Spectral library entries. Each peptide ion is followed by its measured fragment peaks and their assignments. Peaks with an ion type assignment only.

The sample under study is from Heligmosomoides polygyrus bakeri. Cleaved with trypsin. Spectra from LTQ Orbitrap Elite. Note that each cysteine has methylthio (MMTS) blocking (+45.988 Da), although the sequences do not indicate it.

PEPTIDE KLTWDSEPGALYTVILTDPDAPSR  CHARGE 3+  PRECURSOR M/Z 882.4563
136.075, 33 <immonium Y>; 159.090, 7 <immonium W>; 201.122, 5 <internal TV>; 249.159, 4 <internal LY-CO>; 265.118, 5 <internal YT>; 277.153, 6 <internal LY>; 321.664, 8 <y6 2+>; 430.241, 35 <y4>; 533.777, 5 <y10-H2O 2+>; 543.268, 18 <b10 2+>
599.810, 25 <b11 2+>; 642.321, 100 <y6>; 681.342, 15 <b12 2+>; 722.860, 67 <b13-H2O 2+>; 731.866, 34 <b13 2+>; 757.348, 35 <y7>; 772.394, 45 <b14-H2O 2+>; 781.401, 10 <b14 2+>; 828.938, 4 <b15-H2O 2+>; 837.943, 7 <b15 2+>
858.396, 78 <y8>; 860.417, 19 <b7>; 953.472, 4 <y9-H2O>; 971.480, 49 <y9>; 1014.486, 4 <b9>; 1066.546, 4 <y10-H2O>; 1183.631, 8 <y11>; 1198.610, 28 <b11>; 1284.681, 8 <y12>; 1361.676, 7 <b12>
1444.710, 11 <b13-H2O>; 1462.720, 5 <b13>; 1561.790, 9 <b14>
Reliability: 0.99